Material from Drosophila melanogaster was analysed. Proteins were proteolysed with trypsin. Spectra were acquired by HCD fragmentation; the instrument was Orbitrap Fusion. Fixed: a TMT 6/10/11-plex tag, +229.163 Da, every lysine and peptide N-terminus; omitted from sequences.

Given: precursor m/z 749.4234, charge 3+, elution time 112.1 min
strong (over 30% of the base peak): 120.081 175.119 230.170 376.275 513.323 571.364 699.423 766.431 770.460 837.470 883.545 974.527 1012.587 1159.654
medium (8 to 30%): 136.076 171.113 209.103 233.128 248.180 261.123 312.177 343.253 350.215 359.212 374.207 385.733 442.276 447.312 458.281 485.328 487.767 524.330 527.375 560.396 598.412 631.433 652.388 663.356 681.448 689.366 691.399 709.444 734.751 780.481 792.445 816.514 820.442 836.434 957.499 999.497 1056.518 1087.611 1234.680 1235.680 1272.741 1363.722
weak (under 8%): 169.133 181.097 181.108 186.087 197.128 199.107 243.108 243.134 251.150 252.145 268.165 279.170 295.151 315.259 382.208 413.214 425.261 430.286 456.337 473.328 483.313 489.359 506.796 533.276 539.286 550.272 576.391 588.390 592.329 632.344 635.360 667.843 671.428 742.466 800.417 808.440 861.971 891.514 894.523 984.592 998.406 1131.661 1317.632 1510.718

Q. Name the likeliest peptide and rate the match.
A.
1. EVLQALEFLHANQVIHR [99%]

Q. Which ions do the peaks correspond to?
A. 770.46 (b5) | 837.47 (y7) | 1012.59 (b7) | 974.53 (y8) | 230.17 (whole tag) | 699.42 (b4) | 120.08 (F immonium) | 766.43 (y6) | 571.36 (b3) | 883.55 (b6) | 1159.65 (b8) | 175.12 (y1) | 458.28 (b2) | 1087.61 (y9) | 487.77 (y8 2+) | 359.21 (b1) | 1272.74 (b9) | 1363.72 (y11) | 312.18 (y2) | 1235.68 (y10 M+1) | 652.39 (y5) | 1234.68 (y10) | 820.44 (y7-NH3) | 209.10 (int(HA)) | 524.33 (y4) | 957.50 (y8-NH3) | 243.13 (int(LE)) | 425.26 (y3) | 635.36 (y5-NH3) | 186.09 (int(AN)) | 251.15 (int(LH)) | 984.59 (a7) | 861.97 (b13 2+) | 295.15 (y2-NH3) | 181.11 (int(HA-CO)) | 742.47 (a5) | 243.11 (int(NQ)) | 1131.66 (a8) | 430.29 (a2) | 413.21 (int(ANQV)) | 671.43 (a4)

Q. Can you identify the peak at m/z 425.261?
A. The signal at m/z 425.261 is annotated y3: the last 3 residues (IHR), charge 1+.